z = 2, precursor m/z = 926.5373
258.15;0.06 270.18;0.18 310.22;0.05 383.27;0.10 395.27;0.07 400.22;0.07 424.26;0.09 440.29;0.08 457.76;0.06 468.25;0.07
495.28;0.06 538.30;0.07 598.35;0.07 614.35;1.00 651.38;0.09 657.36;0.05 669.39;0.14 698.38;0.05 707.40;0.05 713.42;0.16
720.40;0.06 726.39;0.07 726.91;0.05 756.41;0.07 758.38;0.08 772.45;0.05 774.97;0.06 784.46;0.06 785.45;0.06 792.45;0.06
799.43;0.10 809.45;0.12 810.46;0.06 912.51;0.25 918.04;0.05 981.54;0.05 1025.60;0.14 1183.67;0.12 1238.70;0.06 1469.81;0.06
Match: VAVIGTGASAIQAVPELQK
How sure: 50%
Could also be: VAVIGTGASAIQAVPEIQK (50%)
I/L variants: identical fragment masses.
Precursor neutral mass: 1851.060 Da
Ion assignments (first sequence): y2-NH3 = 258.15 | b3 = 270.18 | b4 = 383.27 | int SAIQ = 400.22 | b5 = 440.29 | int PELQ = 468.25 | b7 = 598.35 | y5 = 614.35 | b8-H2O = 651.38 | b8 = 669.39 | y14-NH3²⁺ = 698.38 | y6 = 713.42 | y15-H2O²⁺ = 726.39 | y7 = 784.46 | b10-H2O = 809.45 | y8 = 912.51 | y9 = 1025.60 | y11 = 1183.67 | b14 = 1238.70 | y15 = 1469.81

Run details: Taxon: Adineta vaga. Sample details: material: whole animal soluble protein extract. Enzymatic digestion was performed using trypsin. The mass spectrometer used for acquisition was timsTOF Pro.